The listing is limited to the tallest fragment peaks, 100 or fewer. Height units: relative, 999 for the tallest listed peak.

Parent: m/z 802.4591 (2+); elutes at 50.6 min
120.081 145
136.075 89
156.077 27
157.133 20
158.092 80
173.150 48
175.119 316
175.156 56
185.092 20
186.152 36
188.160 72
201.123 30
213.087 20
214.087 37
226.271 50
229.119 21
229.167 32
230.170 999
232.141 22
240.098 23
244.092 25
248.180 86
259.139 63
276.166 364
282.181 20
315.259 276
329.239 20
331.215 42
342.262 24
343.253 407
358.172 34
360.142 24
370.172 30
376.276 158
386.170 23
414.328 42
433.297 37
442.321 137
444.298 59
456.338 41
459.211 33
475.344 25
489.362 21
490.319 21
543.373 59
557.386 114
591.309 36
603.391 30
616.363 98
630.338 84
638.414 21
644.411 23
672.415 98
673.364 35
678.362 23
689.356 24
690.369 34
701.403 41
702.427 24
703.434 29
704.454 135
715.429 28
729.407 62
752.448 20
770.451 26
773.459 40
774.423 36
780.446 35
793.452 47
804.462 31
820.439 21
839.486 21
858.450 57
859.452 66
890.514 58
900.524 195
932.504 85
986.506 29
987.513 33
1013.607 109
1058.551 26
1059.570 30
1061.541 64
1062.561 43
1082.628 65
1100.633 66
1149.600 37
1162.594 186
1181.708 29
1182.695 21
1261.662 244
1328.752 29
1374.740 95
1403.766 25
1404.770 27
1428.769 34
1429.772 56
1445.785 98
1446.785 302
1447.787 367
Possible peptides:
- [TMT6plex]-LVTEEVLSVETR, probability 0.99
Chemical formula: C67[13C]4H123N16[15N]O24 | Precursor mass error: +0.3 ppm | Intensity explained: 51% | Cleavages seen: 9 of 11 | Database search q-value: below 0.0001 | Source protein: Zinc finger protein 131 (ZNF131, P52739) | Measured neutral mass: 1602.904 Da
Identified fragments: 158.092 y1-NH3; 175.119 y1; 230.170 whole tag; 259.139 y2-NH3; 276.166 y2; 315.259 a1; 343.253 b1; 360.142 int TEE; 414.328 a2; 442.321 b2; 459.211 int VTEE; 543.373 b3; 591.309 y5; 672.415 b4; 793.452 precursor-H2O 2+; 900.524 b6; 932.504 y8; 1013.607 b7; 1061.541 y9; 1082.628 b8-H2O; 1100.633 b8; 1162.594 y10; 1261.662 y11; 1328.752 b10

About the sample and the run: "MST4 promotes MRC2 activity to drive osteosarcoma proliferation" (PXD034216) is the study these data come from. The origin of the sample is Homo sapiens. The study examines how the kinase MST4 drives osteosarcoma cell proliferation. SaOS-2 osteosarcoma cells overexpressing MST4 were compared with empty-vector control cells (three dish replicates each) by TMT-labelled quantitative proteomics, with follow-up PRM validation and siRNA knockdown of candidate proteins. Conditions of this sample: strain: SaOS-2; material: osteosarcoma cells; tmt mix: MST4 overexpression and empty vector control, three replicates each. The peptides result from digestion with trypsin. Which instrument and fragmentation? Orbitrap Fusion and HCD.